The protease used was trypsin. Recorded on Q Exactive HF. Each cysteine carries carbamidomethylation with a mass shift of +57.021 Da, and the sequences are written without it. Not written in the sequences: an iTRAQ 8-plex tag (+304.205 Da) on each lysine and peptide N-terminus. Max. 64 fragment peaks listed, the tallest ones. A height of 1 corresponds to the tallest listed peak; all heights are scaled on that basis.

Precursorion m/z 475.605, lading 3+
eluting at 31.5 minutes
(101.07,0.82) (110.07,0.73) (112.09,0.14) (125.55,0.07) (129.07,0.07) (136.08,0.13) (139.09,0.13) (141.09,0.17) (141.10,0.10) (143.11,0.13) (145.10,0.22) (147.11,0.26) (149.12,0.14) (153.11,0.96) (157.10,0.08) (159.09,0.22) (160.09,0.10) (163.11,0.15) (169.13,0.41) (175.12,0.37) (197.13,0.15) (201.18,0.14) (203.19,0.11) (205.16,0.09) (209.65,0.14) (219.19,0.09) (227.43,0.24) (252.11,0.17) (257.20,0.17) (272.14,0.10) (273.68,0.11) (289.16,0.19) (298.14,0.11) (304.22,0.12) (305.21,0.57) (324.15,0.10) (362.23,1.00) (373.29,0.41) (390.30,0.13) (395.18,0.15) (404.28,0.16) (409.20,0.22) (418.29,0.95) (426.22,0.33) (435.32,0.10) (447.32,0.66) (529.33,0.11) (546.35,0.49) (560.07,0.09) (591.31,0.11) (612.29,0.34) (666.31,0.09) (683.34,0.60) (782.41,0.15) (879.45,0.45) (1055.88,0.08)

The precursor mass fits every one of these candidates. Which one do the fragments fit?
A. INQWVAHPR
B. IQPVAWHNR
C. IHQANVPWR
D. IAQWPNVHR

The answer is B.

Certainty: confident, 99%
Peaks accounted for: 175.12 y1 | 289.16 y2 | 426.22 y3 | 612.29 y4 | 683.34 y5 | 782.41 y6 | 879.45 y7 | 418.29 b1 | 546.35 b2 | 272.14 y2-NH3 | 409.20 y3-NH3 | 298.14 y4-NH3++ | 666.31 y5-NH3 | 529.33 b2-NH3 | 390.30 a1 | 395.18 int(AWH) | 101.07 imm(Q) | 110.07 imm(H) | 112.09 imm(R-NH3) | 159.09 imm(W) | 305.21 tag ion